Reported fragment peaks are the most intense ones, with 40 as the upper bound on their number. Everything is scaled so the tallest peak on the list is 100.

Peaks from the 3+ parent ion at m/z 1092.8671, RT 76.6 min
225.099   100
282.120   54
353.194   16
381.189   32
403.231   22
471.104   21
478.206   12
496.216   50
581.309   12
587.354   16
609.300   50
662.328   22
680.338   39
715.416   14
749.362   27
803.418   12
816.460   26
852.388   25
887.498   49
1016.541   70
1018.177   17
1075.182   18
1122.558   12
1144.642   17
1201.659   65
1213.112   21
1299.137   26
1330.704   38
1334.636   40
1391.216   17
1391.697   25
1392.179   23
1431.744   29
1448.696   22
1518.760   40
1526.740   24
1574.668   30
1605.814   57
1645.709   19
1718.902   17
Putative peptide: SHGVDIAGDKAAC(cam)EFLSSTEGKEATQAIVER (confidence 0.99)
Modifications: carbamidomethylation on C13
Monoisotopic mass: 3275.5728 Da
Bond coverage: 20 of 30
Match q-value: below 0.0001
Observed mass: 3275.579 Da
Residues whose order the peaks leave open: S1-H2, G8-D9, K10-A12, C13-F15, A27-I28, V29-R31
Fragment matches:
y3 403.231
y5 587.354
y6 715.416
y7 816.460
y8 887.498
y9 1016.541
y10 1144.642
y11 1201.659
y12 1330.704
y13 1431.744
y15 1605.814
y15(2+) 803.418
y16 1718.902
y22(2+) 1213.112
y24(2+) 1299.137
y27(2+) 1448.696
y29(2+) 1526.740
y29(3+) 1018.177
b2 225.099
b3 282.120
b4 381.189
b5 496.216
b6 609.300
b7 680.338
b9 852.388
b12 1122.558
b5-18 478.206
b7-18 662.328
a4 353.194
a6 581.309

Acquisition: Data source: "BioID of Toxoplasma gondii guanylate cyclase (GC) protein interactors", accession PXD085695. The sample material stems from Toxoplasma gondii RH. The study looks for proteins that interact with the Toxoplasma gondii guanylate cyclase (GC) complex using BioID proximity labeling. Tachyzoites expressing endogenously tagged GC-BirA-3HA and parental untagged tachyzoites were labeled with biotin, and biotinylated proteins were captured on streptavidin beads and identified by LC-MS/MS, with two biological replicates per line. The proteins underwent trypsin digestion. Spectra were acquired on Q Exactive.